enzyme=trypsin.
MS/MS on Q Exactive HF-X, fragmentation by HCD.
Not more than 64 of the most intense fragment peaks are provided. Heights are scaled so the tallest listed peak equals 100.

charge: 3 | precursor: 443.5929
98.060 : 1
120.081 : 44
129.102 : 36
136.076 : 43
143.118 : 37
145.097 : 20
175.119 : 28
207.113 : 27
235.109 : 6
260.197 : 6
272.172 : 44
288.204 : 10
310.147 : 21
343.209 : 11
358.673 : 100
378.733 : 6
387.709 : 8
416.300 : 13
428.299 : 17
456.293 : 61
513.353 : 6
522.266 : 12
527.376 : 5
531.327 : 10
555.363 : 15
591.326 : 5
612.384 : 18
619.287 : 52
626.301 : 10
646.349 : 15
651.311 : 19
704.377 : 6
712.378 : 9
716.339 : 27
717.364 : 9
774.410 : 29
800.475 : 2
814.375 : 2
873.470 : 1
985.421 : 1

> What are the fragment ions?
[(456.293, "b4"), (120.081, "b2-NH3++"), (129.102, "y1-H2O"), (774.410, "y7"), (612.384, "b6"), (428.299, "a4"), (646.349, "y5"), (555.363, "b5"), (416.300, "y3"), (343.209, "b3"), (531.327, "y4"), (387.709, "y7++"), (873.470, "y8")]

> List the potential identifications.
  RVSLVGADDLRK: high, 99%